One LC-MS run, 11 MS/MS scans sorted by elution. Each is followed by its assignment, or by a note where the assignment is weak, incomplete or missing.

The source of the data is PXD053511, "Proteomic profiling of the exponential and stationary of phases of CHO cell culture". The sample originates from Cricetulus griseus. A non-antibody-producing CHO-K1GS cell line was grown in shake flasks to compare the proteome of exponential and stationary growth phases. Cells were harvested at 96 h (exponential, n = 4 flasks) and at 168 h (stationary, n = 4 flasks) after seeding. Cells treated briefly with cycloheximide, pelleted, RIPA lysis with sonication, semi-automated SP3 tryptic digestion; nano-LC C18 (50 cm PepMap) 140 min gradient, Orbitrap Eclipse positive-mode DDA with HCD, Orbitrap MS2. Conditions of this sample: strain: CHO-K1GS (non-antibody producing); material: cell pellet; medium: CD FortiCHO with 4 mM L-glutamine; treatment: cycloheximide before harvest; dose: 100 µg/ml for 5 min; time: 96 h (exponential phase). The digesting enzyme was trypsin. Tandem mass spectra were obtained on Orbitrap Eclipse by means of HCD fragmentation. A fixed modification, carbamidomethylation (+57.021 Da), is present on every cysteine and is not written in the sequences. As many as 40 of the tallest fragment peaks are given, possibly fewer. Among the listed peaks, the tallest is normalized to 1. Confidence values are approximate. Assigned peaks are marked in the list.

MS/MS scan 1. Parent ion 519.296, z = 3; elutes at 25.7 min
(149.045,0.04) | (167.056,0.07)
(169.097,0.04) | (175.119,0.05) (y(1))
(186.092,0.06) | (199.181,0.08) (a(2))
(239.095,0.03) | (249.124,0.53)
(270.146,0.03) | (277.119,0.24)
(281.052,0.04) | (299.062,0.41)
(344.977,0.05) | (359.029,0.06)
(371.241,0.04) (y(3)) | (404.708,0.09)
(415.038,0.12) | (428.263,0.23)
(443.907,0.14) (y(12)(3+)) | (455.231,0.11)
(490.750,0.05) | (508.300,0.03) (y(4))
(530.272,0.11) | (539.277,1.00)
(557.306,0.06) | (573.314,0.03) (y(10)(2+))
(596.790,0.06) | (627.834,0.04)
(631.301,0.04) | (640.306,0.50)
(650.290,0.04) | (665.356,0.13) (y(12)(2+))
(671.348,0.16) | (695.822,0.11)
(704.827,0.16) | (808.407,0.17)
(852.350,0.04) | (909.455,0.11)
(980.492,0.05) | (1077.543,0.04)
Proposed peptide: LIPSHSQSVVHPVR
ID confidence: 0.90
Another precursor seems to contribute: FESDPATHNEPGVR (3+, m/z 519.24): 277.12 [b(2)]; 428.26 [y(4)]; 557.31 [y(5)]; 671.35 [y(6)]; 808.41 [y(7)]; 909.46 [y(8)]; 980.49 [y(9)]; 1077.54 [y(10)]

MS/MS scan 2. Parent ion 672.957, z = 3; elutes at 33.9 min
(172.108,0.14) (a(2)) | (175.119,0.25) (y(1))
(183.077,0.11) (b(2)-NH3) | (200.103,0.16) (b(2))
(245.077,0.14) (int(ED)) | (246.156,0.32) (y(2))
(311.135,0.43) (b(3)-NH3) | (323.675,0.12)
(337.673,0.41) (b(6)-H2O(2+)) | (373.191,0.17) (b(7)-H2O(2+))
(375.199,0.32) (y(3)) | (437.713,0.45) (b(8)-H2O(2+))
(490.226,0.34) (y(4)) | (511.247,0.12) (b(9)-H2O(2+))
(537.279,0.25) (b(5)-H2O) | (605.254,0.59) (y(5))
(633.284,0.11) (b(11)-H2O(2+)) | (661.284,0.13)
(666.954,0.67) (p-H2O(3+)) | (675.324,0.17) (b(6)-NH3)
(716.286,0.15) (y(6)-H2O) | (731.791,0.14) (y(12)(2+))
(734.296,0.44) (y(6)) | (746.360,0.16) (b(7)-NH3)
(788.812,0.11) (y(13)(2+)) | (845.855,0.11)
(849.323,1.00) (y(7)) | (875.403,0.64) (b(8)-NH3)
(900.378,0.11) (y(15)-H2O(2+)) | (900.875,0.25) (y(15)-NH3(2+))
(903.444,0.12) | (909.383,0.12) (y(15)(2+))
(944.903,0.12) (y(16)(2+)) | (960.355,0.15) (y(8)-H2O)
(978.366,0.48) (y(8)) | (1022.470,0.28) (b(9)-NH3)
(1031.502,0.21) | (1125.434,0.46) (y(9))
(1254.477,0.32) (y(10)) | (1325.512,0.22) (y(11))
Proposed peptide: QAQLNHAEFEDEDDEAR
ID confidence: 0.99

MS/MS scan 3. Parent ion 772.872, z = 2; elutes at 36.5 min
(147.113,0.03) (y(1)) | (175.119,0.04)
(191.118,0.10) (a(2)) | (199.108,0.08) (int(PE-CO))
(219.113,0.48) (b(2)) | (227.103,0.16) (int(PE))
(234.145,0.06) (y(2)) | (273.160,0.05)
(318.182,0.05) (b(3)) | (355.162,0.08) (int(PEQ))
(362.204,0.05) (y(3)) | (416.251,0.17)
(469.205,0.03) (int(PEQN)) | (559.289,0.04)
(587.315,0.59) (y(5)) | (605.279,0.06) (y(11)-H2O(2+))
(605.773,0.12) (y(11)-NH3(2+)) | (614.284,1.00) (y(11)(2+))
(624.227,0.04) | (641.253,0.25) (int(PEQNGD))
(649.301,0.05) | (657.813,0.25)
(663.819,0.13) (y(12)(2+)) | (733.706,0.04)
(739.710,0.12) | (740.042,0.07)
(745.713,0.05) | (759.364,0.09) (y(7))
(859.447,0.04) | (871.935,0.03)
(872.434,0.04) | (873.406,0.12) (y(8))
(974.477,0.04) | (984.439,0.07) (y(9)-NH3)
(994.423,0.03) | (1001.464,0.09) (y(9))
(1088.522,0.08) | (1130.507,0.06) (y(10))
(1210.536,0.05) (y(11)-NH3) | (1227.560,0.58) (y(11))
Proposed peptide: FAVPEQNGDPQQSK
ID confidence: 0.99

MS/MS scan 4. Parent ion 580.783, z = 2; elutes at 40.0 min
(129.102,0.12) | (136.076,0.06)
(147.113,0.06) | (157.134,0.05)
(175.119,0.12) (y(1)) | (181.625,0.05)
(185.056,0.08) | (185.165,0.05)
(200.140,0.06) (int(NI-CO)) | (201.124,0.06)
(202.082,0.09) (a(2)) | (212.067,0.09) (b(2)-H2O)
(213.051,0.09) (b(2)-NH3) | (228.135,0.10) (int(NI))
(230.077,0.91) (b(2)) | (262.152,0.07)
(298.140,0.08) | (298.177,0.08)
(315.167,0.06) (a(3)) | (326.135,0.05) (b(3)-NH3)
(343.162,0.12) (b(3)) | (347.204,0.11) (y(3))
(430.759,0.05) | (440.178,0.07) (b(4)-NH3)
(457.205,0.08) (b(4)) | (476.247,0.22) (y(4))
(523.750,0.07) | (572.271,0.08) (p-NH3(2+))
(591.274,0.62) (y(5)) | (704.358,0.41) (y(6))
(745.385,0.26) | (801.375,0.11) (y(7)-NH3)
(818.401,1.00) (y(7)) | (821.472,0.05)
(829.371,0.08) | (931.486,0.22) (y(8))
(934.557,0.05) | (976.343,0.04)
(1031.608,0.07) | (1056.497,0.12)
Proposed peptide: DNINIDEATR
ID confidence: 0.99

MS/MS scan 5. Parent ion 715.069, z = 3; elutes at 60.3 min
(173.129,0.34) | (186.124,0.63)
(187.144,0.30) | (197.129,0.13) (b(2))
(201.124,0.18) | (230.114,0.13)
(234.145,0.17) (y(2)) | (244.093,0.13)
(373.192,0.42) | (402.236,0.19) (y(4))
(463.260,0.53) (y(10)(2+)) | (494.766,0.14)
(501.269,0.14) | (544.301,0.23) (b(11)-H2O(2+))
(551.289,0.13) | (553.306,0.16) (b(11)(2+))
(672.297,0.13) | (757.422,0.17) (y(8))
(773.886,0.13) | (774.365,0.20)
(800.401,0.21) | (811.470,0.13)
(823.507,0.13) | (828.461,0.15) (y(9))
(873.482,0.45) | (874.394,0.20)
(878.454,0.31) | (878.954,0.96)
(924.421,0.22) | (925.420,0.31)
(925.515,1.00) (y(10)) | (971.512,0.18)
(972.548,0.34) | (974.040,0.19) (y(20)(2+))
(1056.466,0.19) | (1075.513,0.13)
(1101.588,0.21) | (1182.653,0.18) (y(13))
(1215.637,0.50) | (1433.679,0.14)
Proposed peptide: VPTVVNTHIGSIPAAVNAPASK
ID confidence: 0.90

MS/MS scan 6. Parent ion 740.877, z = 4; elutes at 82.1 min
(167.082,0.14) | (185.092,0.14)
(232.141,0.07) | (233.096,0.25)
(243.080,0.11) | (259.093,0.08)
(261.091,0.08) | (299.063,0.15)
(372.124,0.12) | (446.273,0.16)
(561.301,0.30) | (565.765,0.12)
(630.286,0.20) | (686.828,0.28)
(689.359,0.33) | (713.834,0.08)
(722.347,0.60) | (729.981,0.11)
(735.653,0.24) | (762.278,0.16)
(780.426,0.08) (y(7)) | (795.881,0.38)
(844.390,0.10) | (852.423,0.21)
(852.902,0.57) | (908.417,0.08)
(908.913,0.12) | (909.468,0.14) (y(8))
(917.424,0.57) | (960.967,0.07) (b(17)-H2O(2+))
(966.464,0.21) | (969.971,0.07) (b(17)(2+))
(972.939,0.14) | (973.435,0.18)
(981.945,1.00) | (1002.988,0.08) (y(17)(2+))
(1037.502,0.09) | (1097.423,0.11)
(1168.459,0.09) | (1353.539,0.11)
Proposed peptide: LSHSGIFTLYSYRDPNSIETLQSFGK
ID confidence: 0.60
Close rivals: something unlisted, 0.40

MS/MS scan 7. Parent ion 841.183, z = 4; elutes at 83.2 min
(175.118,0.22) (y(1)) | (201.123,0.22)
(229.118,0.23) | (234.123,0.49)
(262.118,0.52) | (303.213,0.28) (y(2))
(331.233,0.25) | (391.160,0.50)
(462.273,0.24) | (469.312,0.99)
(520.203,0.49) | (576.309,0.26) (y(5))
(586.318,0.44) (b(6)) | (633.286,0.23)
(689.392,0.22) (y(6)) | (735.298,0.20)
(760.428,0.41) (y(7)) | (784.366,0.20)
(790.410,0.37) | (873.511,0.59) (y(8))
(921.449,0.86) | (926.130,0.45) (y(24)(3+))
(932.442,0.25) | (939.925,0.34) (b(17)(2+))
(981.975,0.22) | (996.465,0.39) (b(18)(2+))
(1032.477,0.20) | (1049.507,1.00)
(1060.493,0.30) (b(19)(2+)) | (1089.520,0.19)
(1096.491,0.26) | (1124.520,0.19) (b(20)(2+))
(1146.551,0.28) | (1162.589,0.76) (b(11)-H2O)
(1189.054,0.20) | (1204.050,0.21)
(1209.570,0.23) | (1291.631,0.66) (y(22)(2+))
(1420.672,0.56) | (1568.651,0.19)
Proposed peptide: KSEAAVPPWVDSHDEETIQQQILALSADKR
ID confidence: 0.90

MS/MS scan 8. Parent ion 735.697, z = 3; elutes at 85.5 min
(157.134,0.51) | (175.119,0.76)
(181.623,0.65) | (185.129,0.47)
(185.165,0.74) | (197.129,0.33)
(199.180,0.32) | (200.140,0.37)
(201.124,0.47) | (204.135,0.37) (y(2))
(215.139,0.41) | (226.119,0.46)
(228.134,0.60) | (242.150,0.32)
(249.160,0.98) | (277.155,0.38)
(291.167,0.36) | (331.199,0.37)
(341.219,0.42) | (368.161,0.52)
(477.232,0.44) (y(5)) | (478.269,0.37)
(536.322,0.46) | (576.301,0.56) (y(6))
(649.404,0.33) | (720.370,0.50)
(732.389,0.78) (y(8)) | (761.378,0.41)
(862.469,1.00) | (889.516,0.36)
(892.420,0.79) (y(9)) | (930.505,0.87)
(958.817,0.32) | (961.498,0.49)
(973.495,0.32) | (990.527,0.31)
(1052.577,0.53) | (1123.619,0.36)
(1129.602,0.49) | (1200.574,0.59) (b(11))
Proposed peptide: [Acetyl]-MDFTQPKPAAALCGVVSADGK
ID confidence: 0.90

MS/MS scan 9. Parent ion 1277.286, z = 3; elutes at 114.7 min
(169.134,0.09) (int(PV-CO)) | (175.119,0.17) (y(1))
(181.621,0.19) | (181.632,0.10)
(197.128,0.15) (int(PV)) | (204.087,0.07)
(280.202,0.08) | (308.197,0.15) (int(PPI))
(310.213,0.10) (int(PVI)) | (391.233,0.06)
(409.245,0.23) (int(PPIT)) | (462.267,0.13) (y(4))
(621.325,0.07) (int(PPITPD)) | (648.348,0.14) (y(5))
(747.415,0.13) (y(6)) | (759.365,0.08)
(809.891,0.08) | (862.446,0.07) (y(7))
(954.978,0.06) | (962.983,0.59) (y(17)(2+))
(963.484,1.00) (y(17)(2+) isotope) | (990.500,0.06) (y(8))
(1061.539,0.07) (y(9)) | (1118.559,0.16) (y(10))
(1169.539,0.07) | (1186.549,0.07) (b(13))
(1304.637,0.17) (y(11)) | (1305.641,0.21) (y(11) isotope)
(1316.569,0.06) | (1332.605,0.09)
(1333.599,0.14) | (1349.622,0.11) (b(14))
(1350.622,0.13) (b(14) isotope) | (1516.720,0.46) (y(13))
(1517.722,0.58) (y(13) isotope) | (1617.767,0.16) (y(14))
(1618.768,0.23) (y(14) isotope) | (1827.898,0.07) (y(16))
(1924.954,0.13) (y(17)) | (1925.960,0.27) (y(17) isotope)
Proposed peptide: SNGLGPVMSGNTAYPVISCPPITPDWGAQDVWSSLR
ID confidence: 0.90

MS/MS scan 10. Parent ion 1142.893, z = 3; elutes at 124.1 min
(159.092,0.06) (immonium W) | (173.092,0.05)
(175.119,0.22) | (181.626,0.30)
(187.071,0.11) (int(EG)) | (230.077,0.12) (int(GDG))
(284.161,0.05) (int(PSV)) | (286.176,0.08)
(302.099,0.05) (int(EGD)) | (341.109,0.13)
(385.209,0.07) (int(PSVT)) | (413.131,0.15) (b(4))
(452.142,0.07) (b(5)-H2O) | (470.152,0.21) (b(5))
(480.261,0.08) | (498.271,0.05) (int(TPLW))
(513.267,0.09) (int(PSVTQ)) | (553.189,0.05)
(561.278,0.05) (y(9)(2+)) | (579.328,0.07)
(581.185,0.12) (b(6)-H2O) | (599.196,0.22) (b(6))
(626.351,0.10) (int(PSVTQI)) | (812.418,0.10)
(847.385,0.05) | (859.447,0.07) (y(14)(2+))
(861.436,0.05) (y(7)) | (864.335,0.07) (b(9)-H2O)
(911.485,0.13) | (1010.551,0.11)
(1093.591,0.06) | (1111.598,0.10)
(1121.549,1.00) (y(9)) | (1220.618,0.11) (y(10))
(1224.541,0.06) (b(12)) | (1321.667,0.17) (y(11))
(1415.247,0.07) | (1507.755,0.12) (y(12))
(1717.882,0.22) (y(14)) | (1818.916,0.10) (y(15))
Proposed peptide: [Gln->pyro-Glu]-QEGDGEPSVTQIADVVTPLWTVPYSEQLEQK
ID confidence: 0.90

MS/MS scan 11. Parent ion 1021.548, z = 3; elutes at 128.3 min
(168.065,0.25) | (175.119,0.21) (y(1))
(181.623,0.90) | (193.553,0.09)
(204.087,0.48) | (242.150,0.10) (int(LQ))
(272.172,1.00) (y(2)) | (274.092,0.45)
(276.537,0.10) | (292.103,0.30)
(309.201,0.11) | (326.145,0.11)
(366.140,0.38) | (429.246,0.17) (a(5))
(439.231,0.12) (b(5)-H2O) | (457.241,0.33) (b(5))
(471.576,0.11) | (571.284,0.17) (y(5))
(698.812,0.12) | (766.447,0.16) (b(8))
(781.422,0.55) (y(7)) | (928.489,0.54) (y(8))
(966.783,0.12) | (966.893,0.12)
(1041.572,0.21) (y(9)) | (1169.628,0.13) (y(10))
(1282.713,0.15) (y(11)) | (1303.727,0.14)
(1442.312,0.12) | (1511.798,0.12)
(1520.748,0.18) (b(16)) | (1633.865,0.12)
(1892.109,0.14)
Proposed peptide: AGTQVPVLGPEDDLAGIFLQIFPLSPDPR
ID confidence: 0.90